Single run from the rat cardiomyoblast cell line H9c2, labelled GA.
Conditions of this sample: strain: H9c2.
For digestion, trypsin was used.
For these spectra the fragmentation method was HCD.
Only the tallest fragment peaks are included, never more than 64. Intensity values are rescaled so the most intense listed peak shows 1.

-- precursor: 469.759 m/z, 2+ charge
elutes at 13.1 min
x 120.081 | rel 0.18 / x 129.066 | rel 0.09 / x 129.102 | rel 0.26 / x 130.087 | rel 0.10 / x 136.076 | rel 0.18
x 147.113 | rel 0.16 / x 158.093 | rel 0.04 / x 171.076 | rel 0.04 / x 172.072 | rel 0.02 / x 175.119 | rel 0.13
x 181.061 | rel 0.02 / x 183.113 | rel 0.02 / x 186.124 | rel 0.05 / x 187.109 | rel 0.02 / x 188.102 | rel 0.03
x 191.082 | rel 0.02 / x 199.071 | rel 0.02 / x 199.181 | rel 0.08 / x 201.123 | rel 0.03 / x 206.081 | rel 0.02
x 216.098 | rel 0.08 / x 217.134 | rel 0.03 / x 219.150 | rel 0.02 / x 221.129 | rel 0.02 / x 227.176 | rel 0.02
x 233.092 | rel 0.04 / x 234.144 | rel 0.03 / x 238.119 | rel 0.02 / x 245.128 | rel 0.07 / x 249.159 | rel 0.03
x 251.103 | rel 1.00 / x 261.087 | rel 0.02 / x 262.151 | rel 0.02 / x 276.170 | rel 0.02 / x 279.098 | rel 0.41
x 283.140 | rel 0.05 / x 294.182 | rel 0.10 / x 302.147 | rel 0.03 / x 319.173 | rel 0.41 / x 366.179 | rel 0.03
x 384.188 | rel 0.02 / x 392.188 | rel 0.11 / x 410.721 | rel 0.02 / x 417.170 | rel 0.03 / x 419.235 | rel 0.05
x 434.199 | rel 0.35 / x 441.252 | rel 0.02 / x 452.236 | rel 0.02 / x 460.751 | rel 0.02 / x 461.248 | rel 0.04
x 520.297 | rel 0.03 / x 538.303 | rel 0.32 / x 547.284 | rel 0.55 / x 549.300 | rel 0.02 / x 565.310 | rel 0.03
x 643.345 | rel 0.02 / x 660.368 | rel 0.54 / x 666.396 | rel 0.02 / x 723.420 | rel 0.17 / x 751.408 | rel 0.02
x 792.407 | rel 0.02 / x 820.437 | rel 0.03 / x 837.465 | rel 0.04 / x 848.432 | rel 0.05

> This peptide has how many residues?
It contains 8 residues.

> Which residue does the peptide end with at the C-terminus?
Residue: lysine (K).

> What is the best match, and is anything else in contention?
1. TNGKPFFK (confident, 99%)

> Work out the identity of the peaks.
147.11 (y1); 294.18 (y2); 441.25 (y3); 538.30 (y4); 666.40 (y5); 723.42 (y6); 837.47 (y7); 419.24 (y7++); 216.10 (b2); 792.41 (b7); 129.10 (y1-H2O); 130.09 (y1-NH3); 276.17 (y2-H2O); 820.44 (y7-NH3); 410.72 (y7-NH3++); 199.07 (b2-NH3); 384.19 (b4-NH3); 188.10 (a2); 245.13 (a3); 460.75 (p-H2O++); 461.25 (p-NH3++); 120.08 (imm F)

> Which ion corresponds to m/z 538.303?
For m/z 538.303, the assignment is y4: the last 4 residues (PFFK), charge 1+.

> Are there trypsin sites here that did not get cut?
Count: 0.

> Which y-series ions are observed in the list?
y1, y2, y3, y4, y5, y6 and y7.

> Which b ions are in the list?
b2 and b7.